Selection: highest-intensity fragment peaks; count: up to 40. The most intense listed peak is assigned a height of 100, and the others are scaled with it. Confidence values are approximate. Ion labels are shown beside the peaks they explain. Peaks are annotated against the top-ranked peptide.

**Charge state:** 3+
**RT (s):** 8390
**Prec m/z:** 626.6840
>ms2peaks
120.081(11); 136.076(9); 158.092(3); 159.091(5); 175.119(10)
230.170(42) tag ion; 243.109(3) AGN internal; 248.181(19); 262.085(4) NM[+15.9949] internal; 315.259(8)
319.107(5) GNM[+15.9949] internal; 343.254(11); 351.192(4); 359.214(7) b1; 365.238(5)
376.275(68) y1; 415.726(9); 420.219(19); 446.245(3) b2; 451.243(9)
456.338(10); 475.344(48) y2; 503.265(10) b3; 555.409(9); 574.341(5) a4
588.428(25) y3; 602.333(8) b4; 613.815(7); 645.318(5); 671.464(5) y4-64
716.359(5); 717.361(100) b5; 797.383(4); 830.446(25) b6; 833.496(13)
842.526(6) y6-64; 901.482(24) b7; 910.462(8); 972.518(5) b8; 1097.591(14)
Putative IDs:
- [+229.1629]-ESGVDIAAGNM[+15.9949]LVK[+229.1629]: 99%
Calculated mass: 1877.0334 Da; Error: -1.7 ppm; Matched intensity: 67%; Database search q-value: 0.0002; Protein match: Trifunctional purine biosynthetic protein adenosine-3 (GART, P22102); Taxon: Homo sapiens; Neutral mass: 1877.030 Da

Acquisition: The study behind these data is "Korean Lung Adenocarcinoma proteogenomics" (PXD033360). Material from Homo sapiens was analysed. The sample: material: lung tissue; clinical group: never-smoker lung adenocarcinoma without EGFR or ALK alteration; extract: tryptic peptides, high-pH reversed-phase fraction, global proteome; fraction: 16. The digesting enzyme was trypsin. The mass spectrometer used was Q Exactive, with HCD as the fragmentation method.